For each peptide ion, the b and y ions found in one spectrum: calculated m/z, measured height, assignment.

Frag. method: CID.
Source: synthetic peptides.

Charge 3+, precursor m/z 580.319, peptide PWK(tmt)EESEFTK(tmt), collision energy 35
284.139 14 b2
312.700 7 y3++
321.202 22 b3++
376.276 42 y1
377.221 10 y4++
385.724 37 b4++
420.737 3 y5++
450.245 80 b5++
477.323 76 y2
485.258 15 y6++
493.761 20 b6++
549.779 14 y7++
558.282 100 b7++
624.392 68 y3
631.816 42 b8++
641.397 14 b3
682.340 10 b9++
728.408 42 y8++
753.434 24 y4
770.440 10 b4
821.448 8 y9++
840.466 42 y5
899.482 7 b5
969.509 8 y6
986.514 5 b6
1098.552 3 y7
1115.557 2 b7

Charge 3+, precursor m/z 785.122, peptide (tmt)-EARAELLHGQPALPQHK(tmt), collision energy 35
257.171 3 y2++
359.213 6 b1
369.727 9 y4++
376.276 18 y1
393.719 1 b5++
426.269 1 y5++
450.261 1 b6++
506.803 7 b7++
510.314 16 y7++
513.335 15 y2
574.343 4 y8++
575.333 21 b8++
586.351 4 b3
602.854 12 y9++
603.843 18 b9++
641.393 12 y3
657.388 3 b4
667.873 75 b10++
671.383 16 y10++
716.399 16 b11++
727.925 13 y11++
738.446 98 y4
751.917 100 b12++
808.460 61 b13++
848.988 3 y13++
851.530 10 y5
856.986 4 b14++
899.515 1 b6
921.015 10 b15++
922.567 6 y6
962.558 3 y15++
989.545 16 b16++
998.076 15 y16++
1012.599 12 b7
1019.620 31 y7
1147.678 3 y8
1149.658 7 b8
1204.700 4 y9
1206.679 3 b9
1334.738 9 b10
1502.828 1 b12
1615.912 3 b13

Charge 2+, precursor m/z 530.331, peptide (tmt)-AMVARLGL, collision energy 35
189.123 15 y2
229.658 33 y4++
301.207 18 b1
302.207 9 y3
379.731 100 b5++
432.248 39 b2
436.273 79 b6++
458.309 6 y4
464.784 88 b7++
602.353 21 b4
628.414 12 y6
758.454 36 b5
759.455 42 y7
871.539 18 b6
928.560 9 b7

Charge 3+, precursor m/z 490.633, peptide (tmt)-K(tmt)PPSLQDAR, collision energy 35
175.119 2 y1
246.156 44 y2
294.218 5 b1++
342.744 2 b2++
345.182 1 y6++
434.786 1 b4++
442.235 3 y8++
555.358 1 b6++
587.428 4 b1
612.871 100 b7++
648.390 4 b8++
883.463 2 y8